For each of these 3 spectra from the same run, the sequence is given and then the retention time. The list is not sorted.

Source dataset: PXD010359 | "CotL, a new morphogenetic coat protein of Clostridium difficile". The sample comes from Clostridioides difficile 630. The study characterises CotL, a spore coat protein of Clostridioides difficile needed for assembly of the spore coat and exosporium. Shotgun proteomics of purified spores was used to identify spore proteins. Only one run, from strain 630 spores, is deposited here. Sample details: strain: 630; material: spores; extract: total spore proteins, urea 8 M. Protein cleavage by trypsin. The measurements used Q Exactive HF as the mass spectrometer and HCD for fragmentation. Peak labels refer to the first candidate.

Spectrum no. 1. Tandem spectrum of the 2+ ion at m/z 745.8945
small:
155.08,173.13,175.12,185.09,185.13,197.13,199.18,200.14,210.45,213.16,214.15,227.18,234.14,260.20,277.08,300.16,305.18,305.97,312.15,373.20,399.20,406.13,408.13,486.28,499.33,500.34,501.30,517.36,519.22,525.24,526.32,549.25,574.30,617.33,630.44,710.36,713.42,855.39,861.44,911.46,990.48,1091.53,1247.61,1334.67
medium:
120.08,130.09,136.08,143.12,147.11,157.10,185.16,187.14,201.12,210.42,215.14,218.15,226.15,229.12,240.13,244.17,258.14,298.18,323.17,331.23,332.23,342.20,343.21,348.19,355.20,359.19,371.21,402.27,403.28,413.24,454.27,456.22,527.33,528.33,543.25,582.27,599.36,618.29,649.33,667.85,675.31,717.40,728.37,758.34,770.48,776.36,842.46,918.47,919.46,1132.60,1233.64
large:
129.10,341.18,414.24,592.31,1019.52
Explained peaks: 147.11 [y1 +K] | 244.17 [y2 +P] | 373.20 [y3 +E] | 501.30 [y4 +K] | 861.44 [y7 +SC(cam)I] | 918.47 [y8 +G] | 1019.52 [y9 +T] | 1132.60 [y10 +I] | 1233.64 [y11 +T] | 617.33 [y11^2+] | 667.85 [y12^2+ +T] | 157.10 [b1 +(carb)-I] | 258.14 [b2 +T] | 359.19 [b3 +T] | 990.48 [b9] | 1247.61 [b11 +KE] | 130.09 [y1-NH3] | 226.15 [y2-H2O] | 355.20 [y3-H2O] | 240.13 [b2-H2O] | 341.18 [b3-H2O] | 454.27 [b4-H2O] | 129.10 [a1]
First choice: (carb)-ITTITGSC(cam)IKEPK
Estimated probability: 0.90
tR = 62.7 min

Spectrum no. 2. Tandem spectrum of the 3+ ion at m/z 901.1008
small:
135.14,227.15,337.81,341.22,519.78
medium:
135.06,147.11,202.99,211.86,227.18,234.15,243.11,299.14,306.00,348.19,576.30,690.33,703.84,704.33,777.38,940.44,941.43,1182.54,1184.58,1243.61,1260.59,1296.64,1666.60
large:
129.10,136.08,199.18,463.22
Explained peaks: 147.11 [y1 +K] | 234.15 [y2 +S] | 348.19 [y3 +N] | 463.22 [y4 +N(deam)] | 576.30 [y5 +I] | 777.38 [y7 +SN] | 940.44 [y8 +Y] | 1182.54 [y10 +NQ] | 227.18 [b2 +IL] | 341.22 [b3 +N] | 1243.61 [b11] | 703.84 [b12^2+ +Y] | 129.10 [y1-H2O] | 199.18 [a2] | 243.11 [int. NQ] | 136.08 [immonium Y]
First choice: ILNNTDKGC(cam)INYINQYSNIN(deam)NSK
Estimated probability: 0.95
tR = 57.5 min

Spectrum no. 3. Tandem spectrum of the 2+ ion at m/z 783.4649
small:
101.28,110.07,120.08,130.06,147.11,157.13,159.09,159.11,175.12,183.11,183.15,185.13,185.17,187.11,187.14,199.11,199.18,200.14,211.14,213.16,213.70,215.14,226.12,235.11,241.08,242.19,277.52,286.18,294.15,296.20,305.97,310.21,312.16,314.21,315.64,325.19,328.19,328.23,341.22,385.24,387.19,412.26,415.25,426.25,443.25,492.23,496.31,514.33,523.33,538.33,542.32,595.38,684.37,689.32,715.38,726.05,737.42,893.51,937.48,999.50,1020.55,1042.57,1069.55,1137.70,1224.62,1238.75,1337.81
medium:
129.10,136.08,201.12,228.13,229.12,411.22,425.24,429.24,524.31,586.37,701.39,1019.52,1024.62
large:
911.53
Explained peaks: 175.12 [y1 +R] | 586.37 [y5] | 701.39 [y6 +N(deam)] | 911.53 [y8 +PI] | 1024.62 [y9 +I] | 1137.70 [y10 +I] | 1238.75 [y11 +T] | 229.12 [b2 +VE] | 328.19 [b3 +V] | 429.24 [b4 +T] | 542.32 [b5 +I] | 684.37 [y6-NH3] | 411.22 [b4-H2O] | 524.31 [b5-H2O] | 201.12 [a2] | 514.33 [a5] | 183.15 [int. IP-CO] | 187.14 [int. TI-CO] | 211.14 [int. IP] | 215.14 [int. TI] | 296.20 [int. VTI-H2O] | 314.21 [int. VTI] | 412.26 [int. GQII] | 443.25 [int. EVTI]
First choice: VEVTIIPIN(deam)GQIIR
Estimated probability: 0.99
tR = 90.6 min